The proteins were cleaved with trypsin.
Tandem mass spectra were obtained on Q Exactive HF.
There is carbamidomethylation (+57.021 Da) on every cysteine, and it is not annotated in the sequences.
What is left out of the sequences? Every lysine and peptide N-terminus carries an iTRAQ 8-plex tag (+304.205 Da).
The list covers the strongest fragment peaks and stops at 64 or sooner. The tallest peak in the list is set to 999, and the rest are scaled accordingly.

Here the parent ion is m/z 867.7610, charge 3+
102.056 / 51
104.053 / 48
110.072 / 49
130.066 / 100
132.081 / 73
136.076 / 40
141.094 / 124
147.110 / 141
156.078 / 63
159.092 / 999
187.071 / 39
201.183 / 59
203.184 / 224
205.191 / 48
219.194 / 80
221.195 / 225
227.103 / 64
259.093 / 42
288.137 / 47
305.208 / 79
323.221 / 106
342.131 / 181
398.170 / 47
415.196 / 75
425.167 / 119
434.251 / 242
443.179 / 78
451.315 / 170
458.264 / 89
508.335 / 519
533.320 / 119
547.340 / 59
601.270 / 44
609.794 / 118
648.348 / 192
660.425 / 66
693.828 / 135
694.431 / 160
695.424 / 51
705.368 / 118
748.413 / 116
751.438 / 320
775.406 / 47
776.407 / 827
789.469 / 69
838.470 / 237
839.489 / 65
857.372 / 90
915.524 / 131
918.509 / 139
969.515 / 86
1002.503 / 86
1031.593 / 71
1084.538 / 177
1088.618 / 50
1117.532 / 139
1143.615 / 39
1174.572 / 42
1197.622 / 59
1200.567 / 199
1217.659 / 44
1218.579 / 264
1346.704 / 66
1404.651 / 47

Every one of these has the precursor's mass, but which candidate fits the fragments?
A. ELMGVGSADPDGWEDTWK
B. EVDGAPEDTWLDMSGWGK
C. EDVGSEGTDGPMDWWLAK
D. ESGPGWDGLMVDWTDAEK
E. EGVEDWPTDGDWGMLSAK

B, which is EVDGAPEDTWLDMSGWGK.

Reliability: 99%
Peaks accounted for: 102.056 = imm(E), 104.053 = imm(M), 159.092 = imm(W), 227.103 = int. PE, 342.131 = int. PED, 415.196 = int. WLD, 434.251 = b1, 443.179 = int. PEDT, 451.315 = y1, 508.335 = y2, 533.320 = b2, 648.348 = b3, 705.368 = b4, 748.413 = a5, 751.438 = y4, 776.407 = b5, 838.470 = y5, 969.515 = y6, 1002.503 = b7, 1084.538 = y7, 1117.532 = b8, 1197.622 = y8, 1200.567 = b9-18, 1218.579 = b9, 1404.651 = b10